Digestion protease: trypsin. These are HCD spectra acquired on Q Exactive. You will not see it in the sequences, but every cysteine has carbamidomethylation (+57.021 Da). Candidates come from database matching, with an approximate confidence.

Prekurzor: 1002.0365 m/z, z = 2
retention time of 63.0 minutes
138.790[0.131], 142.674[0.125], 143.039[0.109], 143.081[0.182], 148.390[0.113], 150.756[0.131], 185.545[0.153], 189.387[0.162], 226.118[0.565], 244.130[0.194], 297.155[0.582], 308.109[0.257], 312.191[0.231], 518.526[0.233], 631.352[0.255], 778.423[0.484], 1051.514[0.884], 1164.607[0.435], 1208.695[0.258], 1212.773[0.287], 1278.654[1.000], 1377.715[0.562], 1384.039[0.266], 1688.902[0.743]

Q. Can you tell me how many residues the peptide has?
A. Residue count: 19.

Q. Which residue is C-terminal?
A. Lysine [K].

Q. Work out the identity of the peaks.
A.
y11 1278.65
y9 1051.51
y15 1688.90
b4-H2O 297.16
b3-H2O 226.12
y12 1377.72
y6 778.42
y10 1164.61
y5 631.35
internal-PTL 312.19
b3 244.13
b2 143.08

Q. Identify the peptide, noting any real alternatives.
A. AATAPTLVNLGTDFWGQIK
How sure: secure

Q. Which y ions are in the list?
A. y5, y6, y9, y10, y11, y12 and y15.

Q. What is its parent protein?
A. Ricin-type beta-trefoil lectin domain protein (HMP0721_0571, E6MEY8, Pseudoramibacter alactolyticus), residues 243 to 261.